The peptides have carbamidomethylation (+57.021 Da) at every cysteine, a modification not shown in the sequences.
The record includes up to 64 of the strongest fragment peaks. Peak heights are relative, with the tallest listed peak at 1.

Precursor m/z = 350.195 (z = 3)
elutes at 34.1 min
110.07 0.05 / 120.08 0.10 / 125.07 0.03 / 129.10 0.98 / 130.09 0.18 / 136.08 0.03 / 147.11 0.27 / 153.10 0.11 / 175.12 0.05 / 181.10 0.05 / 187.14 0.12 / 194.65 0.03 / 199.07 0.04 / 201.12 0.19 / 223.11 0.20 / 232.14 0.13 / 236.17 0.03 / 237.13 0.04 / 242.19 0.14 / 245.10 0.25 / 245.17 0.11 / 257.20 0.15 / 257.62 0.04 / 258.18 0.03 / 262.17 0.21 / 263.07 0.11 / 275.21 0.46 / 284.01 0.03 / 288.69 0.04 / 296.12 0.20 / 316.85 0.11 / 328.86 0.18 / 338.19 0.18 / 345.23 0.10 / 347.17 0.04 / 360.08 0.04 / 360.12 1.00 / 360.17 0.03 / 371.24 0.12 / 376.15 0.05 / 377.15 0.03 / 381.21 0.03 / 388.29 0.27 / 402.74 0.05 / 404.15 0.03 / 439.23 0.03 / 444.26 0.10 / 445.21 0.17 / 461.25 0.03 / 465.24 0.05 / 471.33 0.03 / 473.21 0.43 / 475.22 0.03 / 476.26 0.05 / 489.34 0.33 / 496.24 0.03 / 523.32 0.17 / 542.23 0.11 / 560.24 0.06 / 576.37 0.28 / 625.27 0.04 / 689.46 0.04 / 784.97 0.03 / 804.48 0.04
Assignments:
mz,ion
147.11,y1
275.21,y2
388.29,y3
194.65,y3^2
489.34,y4
245.17,y4^2
576.37,y5
288.69,y5^2
689.46,y6
345.23,y6^2
804.48,y7
402.74,y7^2
476.26,y8^2
245.10,b2
360.12,b3
473.21,b4
560.24,b5
129.10,y1-H2O
130.09,y1-NH3
257.20,y2-H2O
258.18,y2-NH3
471.33,y4-H2O
236.17,y4-H2O^2
444.26,y8-CH4SO^2
181.10,b2-CH4SO
296.12,b3-CH4SO
542.23,b5-H2O
445.21,a4
328.86,precursor-CH4SO^3
201.12,LS internal
242.19,IK internal
263.07,M[Oxidation]D internal
376.15,M[Oxidation]DL internal
Rank 1: PM[Oxidation]DLSTIKK - 99%
Chemical formula: C45H81N11O15S; Calculated monoisotopic mass: 1047.5634 Da; Share of listed intensity explained: 75%; Measured neutral mass: 1047.563 Da; Residues whose order the peaks leave open: none

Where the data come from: The sample derives from Homo sapiens. Protease: trypsin. Precursor fragmentation: HCD.